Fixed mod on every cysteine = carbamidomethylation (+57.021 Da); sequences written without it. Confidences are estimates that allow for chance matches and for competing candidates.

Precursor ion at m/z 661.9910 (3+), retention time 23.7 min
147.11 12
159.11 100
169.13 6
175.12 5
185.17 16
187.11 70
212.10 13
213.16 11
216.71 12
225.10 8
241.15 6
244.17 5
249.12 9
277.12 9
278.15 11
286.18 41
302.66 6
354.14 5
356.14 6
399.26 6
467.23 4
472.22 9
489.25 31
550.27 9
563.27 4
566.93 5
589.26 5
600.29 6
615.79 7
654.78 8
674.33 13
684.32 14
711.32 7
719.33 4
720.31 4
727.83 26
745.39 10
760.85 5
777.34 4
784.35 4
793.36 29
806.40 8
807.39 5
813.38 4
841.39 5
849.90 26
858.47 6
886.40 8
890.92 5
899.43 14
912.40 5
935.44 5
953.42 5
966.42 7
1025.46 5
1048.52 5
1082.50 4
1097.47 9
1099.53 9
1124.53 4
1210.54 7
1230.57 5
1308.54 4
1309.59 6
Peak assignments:
147.11 y1+ +K
278.15 y2+ +M
489.25 y4+ +PN
674.33 y6+ +GQ
1099.53 y10+
550.27 y10++
1230.57 y11+ +M
615.79 y11++
727.83 y13++ +SH
793.36 y14++ +M
849.90 y15++ +L
566.93 y15+++
899.43 y16++ +V
187.11 b2+ +SV
286.18 b3+ +V
399.26 b4+ +L
472.22 y4-NH3+
600.29 y5-NH3+
1082.50 y10-NH3+
719.33 y13-NH3++
784.35 y14-H2O++
890.92 y16-NH3++
159.11 a2+
185.17 VL-CO internal
212.10 PN internal
213.16 VL internal
225.10 SH internal
356.14 MSH internal
Candidate: SVVLMSHMGRPDGQPNMK
Posterior probability: 0.99
Elemental formula: C82H138N26O25S3; Calculated mass: 1982.9489 Da; Cleavages seen: 10 of 17; Protein match: Phosphoglycerate kinase (EmuJ_001043100, A0A068YDR2); Observed mass: 1982.951 Da; Stretches of unproven order: S1-V2, S6-H7, G9-D12, G13-Q14, P15-N16

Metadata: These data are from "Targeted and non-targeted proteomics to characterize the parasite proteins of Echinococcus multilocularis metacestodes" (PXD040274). The sample was sourced from Echinococcus multilocularis. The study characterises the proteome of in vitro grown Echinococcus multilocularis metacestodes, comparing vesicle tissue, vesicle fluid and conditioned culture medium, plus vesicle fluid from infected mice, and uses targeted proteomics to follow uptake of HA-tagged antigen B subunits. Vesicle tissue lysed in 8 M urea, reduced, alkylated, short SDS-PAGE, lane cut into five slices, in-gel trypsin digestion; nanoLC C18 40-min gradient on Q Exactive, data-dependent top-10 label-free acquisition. The sample: material: metacestode vesicle tissue; method: nanoLC C18, Q Exactive, data-dependent label-free. Proteins were subjected to digestion with trypsin. Spectra were acquired by HCD fragmentation.